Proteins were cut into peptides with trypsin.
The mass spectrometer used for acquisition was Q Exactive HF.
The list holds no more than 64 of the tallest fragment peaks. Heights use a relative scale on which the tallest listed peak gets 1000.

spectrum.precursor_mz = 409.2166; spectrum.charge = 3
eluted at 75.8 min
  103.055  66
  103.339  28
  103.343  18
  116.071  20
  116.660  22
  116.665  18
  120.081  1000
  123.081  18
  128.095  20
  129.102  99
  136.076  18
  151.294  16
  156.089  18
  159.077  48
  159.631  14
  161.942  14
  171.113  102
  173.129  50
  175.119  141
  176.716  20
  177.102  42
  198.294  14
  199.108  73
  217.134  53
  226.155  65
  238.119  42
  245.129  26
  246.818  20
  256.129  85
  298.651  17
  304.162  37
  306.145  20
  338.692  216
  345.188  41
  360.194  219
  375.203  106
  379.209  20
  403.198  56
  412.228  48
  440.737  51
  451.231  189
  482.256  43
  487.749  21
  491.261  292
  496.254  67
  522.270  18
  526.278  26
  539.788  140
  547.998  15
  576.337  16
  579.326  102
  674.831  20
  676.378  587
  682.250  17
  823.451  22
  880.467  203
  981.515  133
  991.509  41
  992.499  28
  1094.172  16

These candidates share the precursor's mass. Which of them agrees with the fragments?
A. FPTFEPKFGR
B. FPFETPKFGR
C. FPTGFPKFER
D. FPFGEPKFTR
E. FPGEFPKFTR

C
Matched fragment ions of the b and y series: 8 for A, 6 for B, 15 for C, 5 for D and 5 for E.

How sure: very strong, 99%
Explained peaks:
- imm. F, 120.081
- y5, 676.378
- y8++, 491.261
- y9+++, 360.194
- y5++, 338.692
- y7, 880.467
- y3, 451.231
- y1, 175.119
- y9++, 539.788
- y8, 981.515
- a4, 375.203
- int PT-CO, 171.113
- y4, 579.326
- int PTG, 256.129
- int PT, 199.108
- int PK, 226.155
- b4, 403.198
- a2, 217.134
- y7++, 440.737
- y6++, 412.228
- int TG, 159.077
- y8-H2O++, 482.256
- int PTG-H2O, 238.119
- y2, 304.162
- b2, 245.129
- y6, 823.451
- b7-H2O++, 379.209
- int TGF, 306.145